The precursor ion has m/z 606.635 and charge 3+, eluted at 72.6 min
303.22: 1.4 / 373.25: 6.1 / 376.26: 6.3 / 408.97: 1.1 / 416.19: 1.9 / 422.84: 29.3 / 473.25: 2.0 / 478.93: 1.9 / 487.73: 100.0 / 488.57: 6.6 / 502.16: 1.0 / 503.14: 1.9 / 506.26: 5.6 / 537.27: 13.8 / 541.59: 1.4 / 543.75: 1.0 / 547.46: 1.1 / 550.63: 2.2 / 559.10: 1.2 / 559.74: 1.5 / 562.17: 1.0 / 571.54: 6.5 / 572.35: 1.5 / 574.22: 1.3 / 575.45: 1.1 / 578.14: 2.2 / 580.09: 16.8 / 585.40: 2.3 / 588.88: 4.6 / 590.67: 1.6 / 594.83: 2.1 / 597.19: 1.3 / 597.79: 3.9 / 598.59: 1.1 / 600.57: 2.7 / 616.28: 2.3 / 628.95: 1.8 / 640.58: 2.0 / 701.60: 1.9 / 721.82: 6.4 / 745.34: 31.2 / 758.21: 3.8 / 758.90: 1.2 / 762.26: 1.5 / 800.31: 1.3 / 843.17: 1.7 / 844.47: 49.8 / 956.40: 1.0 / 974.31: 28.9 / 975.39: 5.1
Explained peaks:
b(6)++: 422.84
y(4)+: 473.25
y(8)++: 487.73
y(9)++: 537.27
b(4)+: 616.28
b(5)+: 745.34
b(6)+: 844.47
y(8)+: 974.31
y(8)+ isotope: 975.39
Sequences that fit:
1. (+229.16)-SGELEVPDC(+57.02)EGLQR 0.99
Modified residues: a TMT 6/10/11-plex tag on the N-terminus and carbamidomethylation on C9
Calculated mass: 1816.8828 Da
Intensity explained: 70%
Protein's organism: Mus musculus
Observed mass: 1816.883 Da

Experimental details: The analysed material came from Mus musculus. Enzymatic digestion was performed using trypsin. Fragment ions were generated by CID. Fragments were measured at unit resolution, so match them within 0.5 m/z.